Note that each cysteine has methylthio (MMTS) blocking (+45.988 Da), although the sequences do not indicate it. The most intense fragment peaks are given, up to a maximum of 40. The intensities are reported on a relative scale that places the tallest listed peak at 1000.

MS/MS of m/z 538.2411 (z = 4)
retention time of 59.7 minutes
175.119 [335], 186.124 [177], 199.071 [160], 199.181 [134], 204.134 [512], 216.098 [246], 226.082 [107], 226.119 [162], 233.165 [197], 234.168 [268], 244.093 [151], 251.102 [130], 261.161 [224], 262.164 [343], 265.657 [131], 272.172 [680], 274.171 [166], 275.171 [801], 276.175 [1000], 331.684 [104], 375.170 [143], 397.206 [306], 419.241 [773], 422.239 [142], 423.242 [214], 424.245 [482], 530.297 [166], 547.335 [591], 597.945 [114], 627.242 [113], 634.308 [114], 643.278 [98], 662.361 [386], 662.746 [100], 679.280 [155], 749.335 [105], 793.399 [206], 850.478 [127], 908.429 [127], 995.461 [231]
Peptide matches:
#1 NEDQRPHDYSDMDKFPR, probability 99%
Modified residues: none
Monoisotopic mass: 2148.9283 Da
Mass error: +3.2 ppm
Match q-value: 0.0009
Taxon: Saccharomyces cerevisiae
Assignments: y1 = 175.119, y2 = 272.172, y3 = 419.241, y4 = 547.335, y4++ = 274.171, y5 = 662.361, y5++ = 331.684, y6 = 793.399, y6++ = 397.206, y7 = 908.429, y8 = 995.461, y14+++ = 597.945, b2 = 244.093, b5 = 643.278, b11++ = 679.280, y4-NH3++ = 265.657, b2-H2O = 226.082, a2 = 216.098, int. YS = 251.102, int. MDK = 375.170

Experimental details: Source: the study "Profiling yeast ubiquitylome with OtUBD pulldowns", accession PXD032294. The sample was taken from Saccharomyces cerevisiae. Cleaved with trypsin. Spectra from Q Exactive.